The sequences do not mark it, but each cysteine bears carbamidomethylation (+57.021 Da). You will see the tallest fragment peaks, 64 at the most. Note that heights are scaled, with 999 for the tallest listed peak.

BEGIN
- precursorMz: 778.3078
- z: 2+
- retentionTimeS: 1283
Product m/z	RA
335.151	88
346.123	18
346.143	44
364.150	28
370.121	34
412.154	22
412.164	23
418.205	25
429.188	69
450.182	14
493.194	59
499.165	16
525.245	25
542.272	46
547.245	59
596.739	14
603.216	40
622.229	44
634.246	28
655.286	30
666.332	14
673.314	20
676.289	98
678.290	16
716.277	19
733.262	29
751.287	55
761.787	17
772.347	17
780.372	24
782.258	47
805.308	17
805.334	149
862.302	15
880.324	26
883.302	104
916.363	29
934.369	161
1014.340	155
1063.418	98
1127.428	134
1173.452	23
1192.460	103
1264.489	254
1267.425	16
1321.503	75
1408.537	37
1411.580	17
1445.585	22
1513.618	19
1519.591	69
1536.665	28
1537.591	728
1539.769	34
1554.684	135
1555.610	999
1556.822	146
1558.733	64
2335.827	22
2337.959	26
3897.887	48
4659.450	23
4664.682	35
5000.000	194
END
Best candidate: FSEEEEEEEEGGR (0.99)
Mods: none
Theoretical neutral mass: 1554.5958 Da
Error: +3.4 ppm
Intensity explained: 41%
Bonds covered: 9 of 12
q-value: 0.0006
Residues the ladder does not order: E10-R13
Fragment assignments: 346.123 [int. SEE], 346.143 [b3-H2O], 364.150 [b3], 418.205 [y4], 493.194 [b4], 547.245 [y5], 596.739 [y10^2], 622.229 [b5], 676.289 [y6], 733.262 [b6-H2O], 805.334 [y7], 880.324 [b7], 916.363 [y8-H2O], 934.369 [y8], 1063.418 [y9], 1192.460 [y10], 1321.503 [y11], 1408.537 [y12], 1555.610 [p]

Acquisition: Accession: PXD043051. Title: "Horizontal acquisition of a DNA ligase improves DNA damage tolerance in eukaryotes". Sample from Adineta vaga. Sample conditions: material: whole animal soluble protein extract. The peptides result from digestion with trypsin. Acquisition was done on timsTOF Pro.